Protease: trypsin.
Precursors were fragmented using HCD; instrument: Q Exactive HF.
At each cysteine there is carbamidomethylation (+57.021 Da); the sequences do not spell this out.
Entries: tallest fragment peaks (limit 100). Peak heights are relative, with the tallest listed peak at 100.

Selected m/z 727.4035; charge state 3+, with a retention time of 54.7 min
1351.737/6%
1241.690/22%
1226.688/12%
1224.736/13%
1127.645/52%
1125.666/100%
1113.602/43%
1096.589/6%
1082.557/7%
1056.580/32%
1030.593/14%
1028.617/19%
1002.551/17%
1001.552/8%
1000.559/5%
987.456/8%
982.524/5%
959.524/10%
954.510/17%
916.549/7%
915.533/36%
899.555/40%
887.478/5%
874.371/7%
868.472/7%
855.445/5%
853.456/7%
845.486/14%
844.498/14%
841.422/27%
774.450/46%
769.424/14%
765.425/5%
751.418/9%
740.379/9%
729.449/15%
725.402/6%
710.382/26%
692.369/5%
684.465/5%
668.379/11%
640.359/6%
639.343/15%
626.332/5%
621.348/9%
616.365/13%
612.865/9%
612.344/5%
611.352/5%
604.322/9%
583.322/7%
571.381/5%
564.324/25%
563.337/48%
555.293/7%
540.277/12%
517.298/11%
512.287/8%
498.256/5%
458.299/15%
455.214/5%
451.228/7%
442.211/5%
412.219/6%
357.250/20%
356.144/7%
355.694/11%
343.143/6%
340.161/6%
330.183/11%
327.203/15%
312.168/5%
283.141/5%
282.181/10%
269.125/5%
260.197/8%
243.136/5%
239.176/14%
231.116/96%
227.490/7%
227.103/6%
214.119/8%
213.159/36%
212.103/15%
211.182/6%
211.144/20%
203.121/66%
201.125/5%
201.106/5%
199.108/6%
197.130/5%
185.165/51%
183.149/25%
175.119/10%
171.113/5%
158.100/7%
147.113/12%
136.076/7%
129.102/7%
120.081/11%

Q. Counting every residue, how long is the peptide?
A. It contains 22 residues.

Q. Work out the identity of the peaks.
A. y1 175.119, y3 451.228, y6 774.450, y7 845.486, y8 959.524, y9 1056.580, y10 1113.602, y11 1226.688, b2 199.108, b5 412.219, b7 540.277, b8 639.343, b9 710.382, b10 841.422, b11 954.510, y10-NH3 1096.589, b9-H2O 692.369, a2 171.113, a8 611.352, int(GGV) 214.119, int(GPN) 269.125, int(APL) 282.181, int(PNA) 283.141, int(VGAV) 327.203, int(GPNA) 340.161, Imm-F 120.081

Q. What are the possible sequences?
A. PTGGVGAVAMLIGPNAPLIFER
Probability correct: 99%
Competing matches: none

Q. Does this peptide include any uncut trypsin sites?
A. No missed cleavages.

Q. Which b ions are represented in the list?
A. b2, b5, b7, b8, b9, b10 and b11.